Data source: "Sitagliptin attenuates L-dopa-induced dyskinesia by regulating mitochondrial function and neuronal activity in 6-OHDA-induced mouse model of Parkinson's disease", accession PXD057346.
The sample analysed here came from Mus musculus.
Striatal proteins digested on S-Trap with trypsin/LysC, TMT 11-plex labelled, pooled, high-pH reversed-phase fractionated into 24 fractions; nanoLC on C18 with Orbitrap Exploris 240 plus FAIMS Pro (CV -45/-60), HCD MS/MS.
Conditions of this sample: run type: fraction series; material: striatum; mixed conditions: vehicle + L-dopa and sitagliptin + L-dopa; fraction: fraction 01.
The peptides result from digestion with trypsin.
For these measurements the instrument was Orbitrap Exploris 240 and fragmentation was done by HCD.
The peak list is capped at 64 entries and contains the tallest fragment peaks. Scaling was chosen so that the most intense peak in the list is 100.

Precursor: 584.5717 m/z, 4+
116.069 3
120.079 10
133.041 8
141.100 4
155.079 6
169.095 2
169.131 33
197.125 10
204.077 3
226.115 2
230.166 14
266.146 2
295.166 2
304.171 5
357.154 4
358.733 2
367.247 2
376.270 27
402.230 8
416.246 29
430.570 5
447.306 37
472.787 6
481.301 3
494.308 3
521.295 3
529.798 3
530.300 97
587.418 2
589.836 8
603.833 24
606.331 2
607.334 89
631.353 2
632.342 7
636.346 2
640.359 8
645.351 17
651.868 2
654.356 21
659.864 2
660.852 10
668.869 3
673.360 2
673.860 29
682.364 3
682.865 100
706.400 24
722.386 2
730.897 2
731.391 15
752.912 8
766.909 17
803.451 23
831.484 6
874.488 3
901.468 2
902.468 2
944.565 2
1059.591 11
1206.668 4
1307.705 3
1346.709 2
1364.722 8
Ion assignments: 376.27 y1 +K(+229.16) | 447.31 y2 +A | 607.33 y3 +C(+57.02) | 304.17 y3++ | 706.40 y4 +V | 803.45 y5 +P | 402.23 y5++ | 874.49 y6 +A | 587.42 b1 +(+229.16)-K(+229.16) | 358.73 b2++ +E | 831.48 b3 +D | 416.25 b3++ | 944.57 b4 +I | 472.79 b4++ | 1059.59 b5 +D | 530.30 b5++ | 1206.67 b6 +F | 603.83 b6++ | 1307.71 b7 +T | 654.36 b7++ | 1364.72 b8 +G | 682.87 b8++ | 731.39 b9++ +P | 766.91 b10++ +A | 521.30 b5-H2O++ | 645.35 b7-H2O++ | 1346.71 b8-H2O | 673.86 b8-H2O++ | 722.39 b9-H2O++ | 141.10 int. PA-CO | 155.08 int. GP | 169.10 int. PA | 169.13 int. PV-CO | 197.13 int. PV | 226.12 int. GPA | 266.15 int. PAP | 357.15 int. PVC(+57.02) | 120.08 imm F | 133.04 imm C(cam) | 230.17 whole tag
Likeliest peptide: (+229.16)-K(+229.16)EDIDFTGPAPVC(+57.02)AK(+229.16) (0.99)
Mods: a TMT 6/10/11-plex tag on the N-terminus, a TMT 6/10/11-plex tag on K1, carbamidomethylation on C13 and a TMT 6/10/11-plex tag on K15
Formula: C96[13C]12H174N21[15N]3O30S
Calculated monoisotopic mass: 2334.2862 Da
Error: -12.2 ppm
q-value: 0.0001
Species: Mus musculus
Precursor neutral mass: 2334.258 Da
Order taken from the database: none